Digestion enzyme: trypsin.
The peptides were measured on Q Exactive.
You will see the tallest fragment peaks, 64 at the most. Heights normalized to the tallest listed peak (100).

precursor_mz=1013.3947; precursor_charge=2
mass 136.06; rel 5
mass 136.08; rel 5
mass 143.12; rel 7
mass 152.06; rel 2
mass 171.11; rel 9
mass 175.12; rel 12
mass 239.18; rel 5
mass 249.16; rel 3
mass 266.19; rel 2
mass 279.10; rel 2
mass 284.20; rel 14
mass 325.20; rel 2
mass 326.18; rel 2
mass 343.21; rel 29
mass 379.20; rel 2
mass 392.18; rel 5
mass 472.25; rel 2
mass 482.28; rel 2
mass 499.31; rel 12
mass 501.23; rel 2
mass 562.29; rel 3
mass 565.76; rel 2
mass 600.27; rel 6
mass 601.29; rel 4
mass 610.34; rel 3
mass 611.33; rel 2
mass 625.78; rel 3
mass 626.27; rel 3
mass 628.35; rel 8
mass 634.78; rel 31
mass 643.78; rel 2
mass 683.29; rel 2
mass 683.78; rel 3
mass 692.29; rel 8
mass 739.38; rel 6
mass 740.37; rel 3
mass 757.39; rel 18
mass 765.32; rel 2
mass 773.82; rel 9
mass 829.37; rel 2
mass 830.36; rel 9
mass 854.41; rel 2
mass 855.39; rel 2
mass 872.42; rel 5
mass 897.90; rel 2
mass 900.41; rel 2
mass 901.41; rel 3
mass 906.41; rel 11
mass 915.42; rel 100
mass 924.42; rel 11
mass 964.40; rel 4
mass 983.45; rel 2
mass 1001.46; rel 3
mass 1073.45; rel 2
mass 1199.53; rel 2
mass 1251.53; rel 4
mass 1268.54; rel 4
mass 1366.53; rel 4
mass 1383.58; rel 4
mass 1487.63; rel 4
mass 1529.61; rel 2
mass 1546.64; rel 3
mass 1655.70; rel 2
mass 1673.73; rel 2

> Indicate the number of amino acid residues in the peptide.
16 residues.

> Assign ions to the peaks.
175.12 [y1] | 343.21 [y3] | 499.31 [y4] | 628.35 [y5] | 757.39 [y6] | 872.42 [y7] | 1001.46 [y8] | 501.23 [y8^2] | 565.76 [y9^2] | 171.11 [b2] | 284.20 [b3] | 562.29 [b5] | 325.20 [y3-H2O] | 326.18 [y3-NH3] | 482.28 [y4-NH3] | 610.34 [y5-H2O] | 611.33 [y5-NH3] | 739.38 [y6-H2O] | 740.37 [y6-NH3] | 854.41 [y7-H2O] | 855.39 [y7-NH3] | 983.45 [y8-H2O] | 1199.53 [y10-H3PO4] | 600.27 [y10-H3PO4^2] | 1366.53 [y11-H3PO4] | 266.19 [b3-H2O] | 143.12 [a2] | 964.40 [precursor-H3PO4^2] | 279.10 [internal-YD] | 392.18 [internal-LYD] | 136.08 [imm. Y]

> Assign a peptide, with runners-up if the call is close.
1. GLLYDS(+79.97)S(+79.97)EEDEERPAR - 98%